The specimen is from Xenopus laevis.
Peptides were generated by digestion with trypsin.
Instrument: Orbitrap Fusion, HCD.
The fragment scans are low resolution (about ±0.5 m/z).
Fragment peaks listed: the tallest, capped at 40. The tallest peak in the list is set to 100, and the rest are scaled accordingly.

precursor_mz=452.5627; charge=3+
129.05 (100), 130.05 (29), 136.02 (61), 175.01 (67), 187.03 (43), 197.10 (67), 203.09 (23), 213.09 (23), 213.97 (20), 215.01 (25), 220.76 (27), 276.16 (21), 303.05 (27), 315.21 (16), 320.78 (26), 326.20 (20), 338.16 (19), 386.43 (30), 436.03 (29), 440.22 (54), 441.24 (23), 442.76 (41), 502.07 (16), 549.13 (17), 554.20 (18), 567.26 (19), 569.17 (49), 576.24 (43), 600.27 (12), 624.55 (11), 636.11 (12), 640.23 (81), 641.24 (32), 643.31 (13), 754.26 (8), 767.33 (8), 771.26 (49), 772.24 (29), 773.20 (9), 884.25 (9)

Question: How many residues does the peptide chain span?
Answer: Residues: 11.

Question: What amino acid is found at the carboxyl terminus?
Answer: Arginine, written R.

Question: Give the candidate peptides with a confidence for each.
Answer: {"QLETLMAEHQR": 0.99}

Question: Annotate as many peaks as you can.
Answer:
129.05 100 unassigned
130.05 29 unassigned
136.02 61 unassigned
175.01 67 y1
187.03 43 unassigned
197.10 67 unassigned
203.09 23 unassigned
213.09 23 unassigned
213.97 20 unassigned
215.01 25 unassigned
220.76 27 y3^2+
276.16 21 unassigned
303.05 27 y2
315.21 16 unassigned
320.78 26 y5^2+
326.20 20 unassigned
338.16 19 unassigned
386.43 30 y6^2+
436.03 29 unassigned
440.22 54 y3
441.24 23 unassigned
442.76 41 y7^2+
502.07 16 unassigned
549.13 17 unassigned
554.20 18 unassigned
567.26 19 b5-18
569.17 49 y4
576.24 43 unassigned
600.27 12 unassigned
624.55 11 unassigned
636.11 12 unassigned
640.23 81 y5
641.24 32 y5 iso1
643.31 13 unassigned
754.26 8 y6-17
767.33 8 unassigned
771.26 49 y6
772.24 29 y6 iso1
773.20 9 unassigned
884.25 9 y7

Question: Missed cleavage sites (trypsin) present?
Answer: No site was missed.

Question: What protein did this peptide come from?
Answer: Pericentriolar material 1 protein (pcm1, Q9PVV4), residues 876 to 886; it is shared, with other genes numbering 3.